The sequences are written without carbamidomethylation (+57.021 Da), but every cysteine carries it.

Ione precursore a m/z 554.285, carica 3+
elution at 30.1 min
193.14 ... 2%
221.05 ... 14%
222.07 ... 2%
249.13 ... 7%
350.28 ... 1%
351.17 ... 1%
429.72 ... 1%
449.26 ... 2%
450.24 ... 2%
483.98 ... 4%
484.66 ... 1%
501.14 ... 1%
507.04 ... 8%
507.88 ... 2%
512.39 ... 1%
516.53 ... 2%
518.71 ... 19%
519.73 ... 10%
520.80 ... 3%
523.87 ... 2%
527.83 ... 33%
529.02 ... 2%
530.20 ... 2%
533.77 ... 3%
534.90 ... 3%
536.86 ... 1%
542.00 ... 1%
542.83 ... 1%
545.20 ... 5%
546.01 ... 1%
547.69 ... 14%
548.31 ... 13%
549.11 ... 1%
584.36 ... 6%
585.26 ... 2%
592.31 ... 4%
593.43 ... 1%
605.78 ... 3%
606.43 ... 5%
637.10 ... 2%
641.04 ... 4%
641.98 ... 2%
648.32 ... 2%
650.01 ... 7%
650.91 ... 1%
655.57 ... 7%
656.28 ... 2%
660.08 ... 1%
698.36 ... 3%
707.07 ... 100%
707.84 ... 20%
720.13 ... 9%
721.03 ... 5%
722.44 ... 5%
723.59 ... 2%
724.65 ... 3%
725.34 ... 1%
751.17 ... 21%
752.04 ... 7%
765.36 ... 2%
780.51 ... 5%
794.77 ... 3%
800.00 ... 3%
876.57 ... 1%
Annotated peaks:
* 221.05 = a2
* 249.13 = b2
* 650.01 = y12++
* 707.07 = y13++
* 780.51 = y14++
Candidates, best first:
* TFNDAVHLDGIVMTK	high
Mods: none
Molecular formula: C73H117N19O23S
Calculated mass: 1659.8290 Da
Explained intensity: 33%
Bond coverage: 3 of 14
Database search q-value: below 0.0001
Protein match: Signal recognition particle receptor FtsY (ftsY, A0AAC9W3V3)
Position in protein: 240-254
Taxon: Eubacterium limosum
Residues whose order the peaks leave open: D4-K15

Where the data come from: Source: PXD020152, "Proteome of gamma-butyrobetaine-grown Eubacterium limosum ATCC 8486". The sample originates from Eubacterium limosum. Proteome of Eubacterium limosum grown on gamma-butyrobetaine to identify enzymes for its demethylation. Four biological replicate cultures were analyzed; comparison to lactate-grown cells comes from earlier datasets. Sample details: strain: ATCC 8486; genome: CP019962.1; material: cells; treatment: gamma-butyrobetaine as growth substrate; dose: 50 mM; medium: defined anaerobic low salt medium. Proteins were subjected to digestion with trypsin. Which instrument? Orbitrap Fusion. Fragment tolerance: 0.5 m/z.